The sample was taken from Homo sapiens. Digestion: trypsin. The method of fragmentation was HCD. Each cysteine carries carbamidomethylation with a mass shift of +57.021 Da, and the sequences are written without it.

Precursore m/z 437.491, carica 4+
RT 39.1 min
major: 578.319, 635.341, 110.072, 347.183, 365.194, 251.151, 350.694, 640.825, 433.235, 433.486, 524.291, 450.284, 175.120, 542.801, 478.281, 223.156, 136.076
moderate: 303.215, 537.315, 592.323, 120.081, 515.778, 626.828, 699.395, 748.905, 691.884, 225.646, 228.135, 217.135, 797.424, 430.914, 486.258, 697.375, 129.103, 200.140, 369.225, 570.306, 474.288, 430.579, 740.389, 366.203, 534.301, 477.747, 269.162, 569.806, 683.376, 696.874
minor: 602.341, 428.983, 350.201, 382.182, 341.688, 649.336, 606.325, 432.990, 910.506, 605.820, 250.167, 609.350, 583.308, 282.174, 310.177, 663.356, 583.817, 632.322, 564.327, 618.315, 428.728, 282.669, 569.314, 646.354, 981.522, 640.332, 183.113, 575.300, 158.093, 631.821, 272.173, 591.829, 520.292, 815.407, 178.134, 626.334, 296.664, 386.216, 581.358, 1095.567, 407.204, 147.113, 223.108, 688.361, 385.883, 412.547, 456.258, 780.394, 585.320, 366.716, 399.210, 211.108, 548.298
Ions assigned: 110.072 -> imm. H; 120.081 -> imm. F; 136.076 -> imm. Y; 158.093 -> y1-NH3+; 175.120 -> y1+; 200.140 -> internal-LN-CO; 217.135 -> y3-NH3++; 223.156 -> a2+; 225.646 -> y3++; 228.135 -> internal-LN; 251.151 -> b2+; 269.162 -> y4++; 296.664 -> b5++; 303.215 -> y2+; 341.688 -> y5-H2O++; 347.183 -> b3-H2O+; 350.694 -> y5++; 365.194 -> b3+; 385.883 -> y9+++; 386.216 -> y9+++ M+1; 432.990 -> prec-H2O++++; 433.235 -> prec-NH3++++; 433.486 -> prec-NH3++++ M+1; 450.284 -> y3+; 456.258 -> internal-AIRD; 477.747 -> y7-NH3++; 478.281 -> b4+; 486.258 -> y7++; 515.778 -> b9-NH3++; 520.292 -> y4-NH3+; 524.291 -> b9++; 537.315 -> y4+; 542.801 -> y8++; 564.327 -> a5+; 569.314 -> y9-H2O++; 569.806 -> y9-NH3++; 570.306 -> y9-NH3++ M+1; 575.300 -> b5-NH3+; 578.319 -> y9++; 592.323 -> b5+; 605.820 -> b10++; 606.325 -> b10++ M+1; 626.334 -> y10-H2O++; 626.828 -> y10-NH3++; 635.341 -> y10++; 640.332 -> b11-H2O++; 640.825 -> b11-NH3++; 649.336 -> b11++; 663.356 -> b6+; 683.376 -> y11-NH3++; 691.884 -> y11++; 740.389 -> y12-NH3++; 748.905 -> y12++; 815.407 -> y6+
Best match: HLNINAIRDYSFKR
Conf.: very high
Chemical formula: C78H123N25O21 | Cleavages seen: 12 of 13 | Protein's organism: Homo sapiens